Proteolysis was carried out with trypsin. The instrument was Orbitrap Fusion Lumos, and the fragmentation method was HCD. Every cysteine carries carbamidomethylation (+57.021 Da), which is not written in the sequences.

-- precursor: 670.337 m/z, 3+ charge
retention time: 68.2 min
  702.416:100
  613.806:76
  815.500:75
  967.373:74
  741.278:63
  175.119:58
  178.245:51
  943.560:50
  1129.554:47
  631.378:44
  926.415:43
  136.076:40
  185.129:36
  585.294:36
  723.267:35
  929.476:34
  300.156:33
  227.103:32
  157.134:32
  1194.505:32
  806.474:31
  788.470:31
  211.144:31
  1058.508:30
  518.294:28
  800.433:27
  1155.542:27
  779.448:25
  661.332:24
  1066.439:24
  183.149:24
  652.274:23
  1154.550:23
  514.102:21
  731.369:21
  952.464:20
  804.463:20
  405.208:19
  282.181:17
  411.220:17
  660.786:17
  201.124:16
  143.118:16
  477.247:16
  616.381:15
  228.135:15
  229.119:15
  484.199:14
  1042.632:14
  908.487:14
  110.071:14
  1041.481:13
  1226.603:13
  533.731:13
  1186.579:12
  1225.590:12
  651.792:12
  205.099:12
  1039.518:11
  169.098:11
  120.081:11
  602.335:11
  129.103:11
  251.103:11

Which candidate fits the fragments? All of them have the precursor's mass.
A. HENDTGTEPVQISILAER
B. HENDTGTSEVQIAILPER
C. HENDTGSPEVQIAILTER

The answer is C.

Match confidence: firm, 99%
What each peak is:
mz,ion
110.07,imm H
175.12,y_1+
405.21,y_3+
484.20,b_9++
518.29,y_4+
533.73,b_10++
631.38,y_5+
702.42,y_6+
723.27,b_7-H2O+
741.28,b_7+
815.50,y_7+
943.56,y_8+
967.37,b_9+
1042.63,y_9+
1066.44,b_10+
1194.51,b_11+
Looks chimeric with: LADMEYGVLTAR, 2+, precursor 669.84. Ions: b_2+ 185.13, b_3+ 300.16, y_6+ 616.38, y_8+ 908.49, y_10+ 1154.55, y_11+ 1225.59